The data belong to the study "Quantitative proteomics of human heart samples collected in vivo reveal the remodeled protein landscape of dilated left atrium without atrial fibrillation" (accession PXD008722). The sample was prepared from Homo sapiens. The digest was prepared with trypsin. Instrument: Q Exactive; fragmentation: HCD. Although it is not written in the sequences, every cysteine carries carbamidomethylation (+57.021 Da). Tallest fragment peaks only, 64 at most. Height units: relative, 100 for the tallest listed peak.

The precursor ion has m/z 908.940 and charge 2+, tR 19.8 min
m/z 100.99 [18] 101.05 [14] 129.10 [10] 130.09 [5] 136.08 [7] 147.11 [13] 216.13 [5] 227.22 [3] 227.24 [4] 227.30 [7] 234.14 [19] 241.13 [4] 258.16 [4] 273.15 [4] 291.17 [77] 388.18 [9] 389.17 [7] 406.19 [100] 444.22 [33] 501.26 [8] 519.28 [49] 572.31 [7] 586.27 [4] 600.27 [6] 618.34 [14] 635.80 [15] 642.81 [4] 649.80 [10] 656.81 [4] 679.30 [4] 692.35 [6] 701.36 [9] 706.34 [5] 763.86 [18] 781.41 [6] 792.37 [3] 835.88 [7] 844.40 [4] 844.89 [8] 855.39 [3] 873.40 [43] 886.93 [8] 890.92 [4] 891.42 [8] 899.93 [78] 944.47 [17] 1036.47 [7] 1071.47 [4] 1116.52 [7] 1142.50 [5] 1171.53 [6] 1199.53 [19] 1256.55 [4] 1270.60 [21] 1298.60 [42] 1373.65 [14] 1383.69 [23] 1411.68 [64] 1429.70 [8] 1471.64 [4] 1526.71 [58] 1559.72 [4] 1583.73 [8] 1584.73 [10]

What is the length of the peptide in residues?
Its length is 16 residues.

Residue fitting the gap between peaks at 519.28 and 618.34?
The residue matching the gap of 99.06 is valine (V), residue mass 99.07.

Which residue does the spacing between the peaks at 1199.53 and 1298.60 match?
Gap of 99.07 observed, consistent with residue mass 99.07 for valine (V).

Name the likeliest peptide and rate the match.
TRADKEGDYYVLN(+0.98)GSK (firm, 99%)

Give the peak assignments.
y4 (406.19), precursor-H2O^2 (899.93), y3 (291.17), b12 (1411.68), b13 (1526.71), y5 (519.28), b8 (873.40), b11 (1298.60), b4 (444.22), a12 (1383.69), a11 (1270.60), b10 (1199.53), y2 (234.14), b13^2 (763.86), y8 (944.47), y6 (618.34), y12 (1373.65), y1 (147.11), b11^2 (649.80), y1-H2O (129.10), b14 13C (1584.73), y4-H2O (388.18), b6 (701.36), y5-H2O (501.26), b14 (1583.73), b9 (1036.47), imm(Y) (136.08), y10 (1116.52), b5 (572.31), b15^2 (835.88), y4-NH3 (389.17), y7 (781.41), a10 (1171.53), b10^2 (600.27), y2-H2O (216.13), y1-NH3 (130.09), b12^2 (706.34), b2-NH3 (241.13), y3-H2O (273.15), b2 (258.16), y14 (1559.72), b14^2 (792.37), b8-H2O (855.39)

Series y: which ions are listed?
y1, y2, y3, y4, y5, y6, y7, y8, y10, y12 and y14.